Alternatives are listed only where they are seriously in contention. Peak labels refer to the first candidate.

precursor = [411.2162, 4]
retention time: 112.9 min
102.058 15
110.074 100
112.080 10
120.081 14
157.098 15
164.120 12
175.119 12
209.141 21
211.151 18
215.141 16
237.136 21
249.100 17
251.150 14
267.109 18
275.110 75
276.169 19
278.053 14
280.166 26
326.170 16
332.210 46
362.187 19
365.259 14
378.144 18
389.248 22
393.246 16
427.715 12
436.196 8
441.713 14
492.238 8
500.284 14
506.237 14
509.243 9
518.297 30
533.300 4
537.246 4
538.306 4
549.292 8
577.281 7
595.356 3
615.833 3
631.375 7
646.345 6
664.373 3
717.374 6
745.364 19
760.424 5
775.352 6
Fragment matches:
m/z 175.119: y_1
m/z 276.169: y_2
m/z 389.248: y_3
m/z 518.297: y_4
m/z 631.375: y_5
m/z 760.424: y_6
m/z 237.136: b_2
m/z 745.364: b_6
m/z 441.713: b_7^2
m/z 506.237: b_8^2
m/z 500.284: y_4-18
m/z 332.210: b_3-18
m/z 209.141: a_2
m/z 717.374: a_6
m/z 215.141: internal-LT
m/z 249.100: internal-HE-18
m/z 251.150: internal-LH
m/z 267.109: internal-HE
m/z 110.074: H immonium
Possible identities:
1) HVLHEEHELELTR (confidence 99%)
Mass error: +5.2 ppm
Share of listed intensity explained: 53%
Bond coverage: 8 of 12
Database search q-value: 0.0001
Measured neutral mass: 1640.836 Da
Order not shown by the fragments: H1-V2, L3-E6

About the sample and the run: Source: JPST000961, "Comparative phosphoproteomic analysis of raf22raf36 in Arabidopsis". Source species: Arabidopsis thaliana. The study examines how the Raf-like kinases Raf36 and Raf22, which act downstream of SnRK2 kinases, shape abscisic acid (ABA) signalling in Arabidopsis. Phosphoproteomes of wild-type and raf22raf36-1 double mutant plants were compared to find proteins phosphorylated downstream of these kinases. enzyme=trypsin. Mass spectrometer: TripleTOF 5600.